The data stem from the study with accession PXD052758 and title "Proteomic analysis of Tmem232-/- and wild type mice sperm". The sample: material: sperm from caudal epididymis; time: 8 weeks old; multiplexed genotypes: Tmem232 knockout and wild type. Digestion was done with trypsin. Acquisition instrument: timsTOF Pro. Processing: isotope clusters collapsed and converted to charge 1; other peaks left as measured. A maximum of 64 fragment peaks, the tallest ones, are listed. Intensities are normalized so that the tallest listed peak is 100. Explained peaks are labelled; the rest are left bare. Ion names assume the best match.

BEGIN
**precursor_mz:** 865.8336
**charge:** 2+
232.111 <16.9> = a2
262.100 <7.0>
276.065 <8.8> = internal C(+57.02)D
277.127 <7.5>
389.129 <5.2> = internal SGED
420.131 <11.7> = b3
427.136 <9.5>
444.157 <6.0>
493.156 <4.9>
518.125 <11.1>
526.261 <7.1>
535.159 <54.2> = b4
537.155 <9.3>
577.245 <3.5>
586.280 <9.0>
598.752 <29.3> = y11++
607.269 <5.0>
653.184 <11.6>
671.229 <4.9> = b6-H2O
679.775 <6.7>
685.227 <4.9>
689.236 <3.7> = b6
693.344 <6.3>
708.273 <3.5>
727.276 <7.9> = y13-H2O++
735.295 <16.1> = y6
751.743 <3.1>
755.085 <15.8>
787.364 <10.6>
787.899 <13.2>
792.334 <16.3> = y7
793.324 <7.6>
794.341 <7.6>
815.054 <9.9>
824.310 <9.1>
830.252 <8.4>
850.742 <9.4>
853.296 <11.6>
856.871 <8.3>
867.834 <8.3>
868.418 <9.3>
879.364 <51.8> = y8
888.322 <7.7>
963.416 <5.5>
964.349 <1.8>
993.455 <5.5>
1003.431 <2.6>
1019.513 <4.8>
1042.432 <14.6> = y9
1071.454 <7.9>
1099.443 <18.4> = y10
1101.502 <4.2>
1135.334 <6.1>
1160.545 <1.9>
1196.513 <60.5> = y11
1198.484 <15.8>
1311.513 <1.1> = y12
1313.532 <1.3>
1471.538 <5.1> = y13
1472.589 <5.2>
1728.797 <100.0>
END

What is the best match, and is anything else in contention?
C(+57.02)VC(+57.02)DPGYSGEDC(+57.02)GVR
Reliability: 99%
Runners-up: -

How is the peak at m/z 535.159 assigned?
That's b4 at m/z 535.159, in other words the first 4 residues (CVCD), charge 1+.

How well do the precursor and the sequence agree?
The calculated m/z is 865.8320, so the error is +1.9 ppm.